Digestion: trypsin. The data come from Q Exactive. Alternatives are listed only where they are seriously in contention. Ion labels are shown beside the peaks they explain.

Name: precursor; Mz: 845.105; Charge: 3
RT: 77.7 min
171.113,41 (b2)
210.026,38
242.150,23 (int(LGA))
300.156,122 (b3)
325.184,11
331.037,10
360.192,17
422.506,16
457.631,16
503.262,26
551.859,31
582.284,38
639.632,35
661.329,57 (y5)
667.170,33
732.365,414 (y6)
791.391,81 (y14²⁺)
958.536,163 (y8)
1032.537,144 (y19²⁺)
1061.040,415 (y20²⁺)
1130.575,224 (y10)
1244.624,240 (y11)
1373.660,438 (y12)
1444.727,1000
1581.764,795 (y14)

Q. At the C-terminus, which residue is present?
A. Arginine, written R.

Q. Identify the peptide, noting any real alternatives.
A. LGELGAIAQVHAENGDIIAQEQTR
Confidence: 0.99
Not ruled out: nothing close

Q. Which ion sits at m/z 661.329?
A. The peak at m/z 661.329 is assigned to y5, which represents the last 5 residues (QEQTR), charge 1+.